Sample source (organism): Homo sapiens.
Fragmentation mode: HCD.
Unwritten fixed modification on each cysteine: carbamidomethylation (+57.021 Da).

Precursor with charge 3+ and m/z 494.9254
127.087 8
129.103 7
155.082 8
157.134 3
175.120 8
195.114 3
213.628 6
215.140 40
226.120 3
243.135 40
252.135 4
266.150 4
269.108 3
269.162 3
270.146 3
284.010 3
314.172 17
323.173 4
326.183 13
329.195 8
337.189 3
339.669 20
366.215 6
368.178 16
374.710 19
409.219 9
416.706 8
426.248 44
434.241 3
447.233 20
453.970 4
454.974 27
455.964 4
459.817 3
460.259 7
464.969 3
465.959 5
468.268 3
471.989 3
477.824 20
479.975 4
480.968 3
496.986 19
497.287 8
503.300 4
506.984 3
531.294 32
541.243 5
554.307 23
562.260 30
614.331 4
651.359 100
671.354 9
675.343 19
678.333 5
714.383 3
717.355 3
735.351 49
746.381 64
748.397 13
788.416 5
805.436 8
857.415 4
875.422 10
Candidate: PPPPAAM[Oxidation]GPPGAPPGR
How sure: high, 99%
Mods: oxidation on M7
Elemental formula: C66H103N19O18S
Theoretical neutral mass: 1481.7449 Da
Bond coverage: 11 of 15
Protein match: Segment polarity protein dishevelled homolog DVL-3 (DVL3, Q92997)
Position in protein: 670-685
Neutral mass: 1481.754 Da
Order taken from the database: P3-A5, P14-G15
Ions assigned: int(GP-CO) (127.087); int(GP) (155.082); y1 (175.120); b2 (195.114); y4++ (213.628); int(PGA) (226.120); int(GPP) (252.135); int(PPA) (266.150); int(PPGA) (323.173); y7++ (326.183); y3 (329.195); int(PPAA) (337.189); y8++ (374.710); y4-NH3 (409.219); y4 (426.248); int(PPPAA) (434.241); b5 (460.259); y5 (497.287); a6 (503.300); b6 (531.294); int(PPAAM[Oxidation]G) (541.243); y6 (554.307); b7-CH4SO (614.331); y7 (651.359); b8-CH4SO (671.354); b7 (678.333); b8 (735.351); y9-NH3 (788.416); y9 (805.436)